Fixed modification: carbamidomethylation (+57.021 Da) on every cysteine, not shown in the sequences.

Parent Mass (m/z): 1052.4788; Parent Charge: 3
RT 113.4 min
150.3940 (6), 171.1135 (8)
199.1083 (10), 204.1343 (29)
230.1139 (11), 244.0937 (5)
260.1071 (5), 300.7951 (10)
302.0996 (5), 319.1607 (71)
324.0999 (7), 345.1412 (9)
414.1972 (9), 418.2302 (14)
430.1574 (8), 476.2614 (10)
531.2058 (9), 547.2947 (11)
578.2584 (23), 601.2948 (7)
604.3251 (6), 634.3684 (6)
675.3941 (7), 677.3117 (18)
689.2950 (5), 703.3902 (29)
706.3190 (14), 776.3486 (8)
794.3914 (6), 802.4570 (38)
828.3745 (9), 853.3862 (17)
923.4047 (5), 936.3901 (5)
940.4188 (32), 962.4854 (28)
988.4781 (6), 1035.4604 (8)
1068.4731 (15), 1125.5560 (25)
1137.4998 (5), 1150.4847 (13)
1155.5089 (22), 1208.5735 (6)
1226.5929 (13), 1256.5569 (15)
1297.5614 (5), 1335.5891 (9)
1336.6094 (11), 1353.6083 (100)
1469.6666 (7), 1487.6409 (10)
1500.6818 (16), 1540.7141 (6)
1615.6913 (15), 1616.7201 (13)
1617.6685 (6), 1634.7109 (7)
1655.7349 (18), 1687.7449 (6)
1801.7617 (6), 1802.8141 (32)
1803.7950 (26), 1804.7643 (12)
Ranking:
#1 APHGLAGVVCYTQDADFPTSQSFQCVN[Deamidated]GK | confident, 99%
Modified residues: deamidation on N27
Molecular formula: C136H203N37O46S2
Monoisotopic mass: 3154.4124 Da
Precursor mass error: +0.7 ppm
Share of listed intensity explained: 82%
Cleavages seen: 23 of 28
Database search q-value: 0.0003
From protein: Complement factor I (Cfi, Q9WUW3)
Organism: Rattus norvegicus
Peak assignments:
150.3940 (6) = ?, 171.1135 (8) = internal GL
199.1083 (10) = internal PT, 204.1343 (29) = y2
230.1139 (11) = internal TQ, 244.0937 (5) = internal QD
260.1071 (5) = internal VC, 300.7951 (10) = ?
302.0996 (5) = internal DAD, 319.1607 (71) = y3
324.0999 (7) = internal CY, 345.1412 (9) = internal TQD
414.1972 (9) = internal PTSQ, 418.2302 (14) = y4
430.1574 (8) = internal QDAD, 476.2614 (10) = b5
531.2058 (9) = ?, 547.2947 (11) = b6
578.2584 (23) = y5, 601.2948 (7) = ?
604.3251 (6) = b7, 634.3684 (6) = ?
675.3941 (7) = a8, 677.3117 (18) = y12++
689.2950 (5) = y6-NH3, 703.3902 (29) = b8
706.3190 (14) = y6, 776.3486 (8) = ?
794.3914 (6) = ?, 802.4570 (38) = b9
828.3745 (9) = b16++, 853.3862 (17) = y7
923.4047 (5) = y8-NH3, 936.3901 (5) = ?
940.4188 (32) = y8, 962.4854 (28) = b10
988.4781 (6) = ?, 1035.4604 (8) = b20-H2O++
1068.4731 (15) = y9, 1125.5560 (25) = b11
1137.4998 (5) = y10-H2O, 1150.4847 (13) = ?
1155.5089 (22) = y10, 1208.5735 (6) = b12-H2O
1226.5929 (13) = b12, 1256.5569 (15) = y11
1297.5614 (5) = ?, 1335.5891 (9) = y12-H2O
1336.6094 (11) = ?, 1353.6083 (100) = y12
1469.6666 (7) = b14, 1487.6409 (10) = ?
1500.6818 (16) = y13, 1540.7141 (6) = b15
1615.6913 (15) = y14, 1616.7201 (13) = ?
1617.6685 (6) = ?, 1634.7109 (7) = ?
1655.7349 (18) = b16, 1687.7449 (6) = ?
1801.7617 (6) = y16, 1802.8141 (32) = b17
1803.7950 (26) = ?, 1804.7643 (12) = ?

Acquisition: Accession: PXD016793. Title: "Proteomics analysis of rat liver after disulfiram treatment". This one is from Rattus norvegicus. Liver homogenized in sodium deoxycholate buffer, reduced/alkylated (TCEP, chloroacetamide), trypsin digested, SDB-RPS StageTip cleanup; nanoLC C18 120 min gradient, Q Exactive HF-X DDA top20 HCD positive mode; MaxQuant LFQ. Digestion protease: trypsin. For these spectra the fragmentation method was HCD.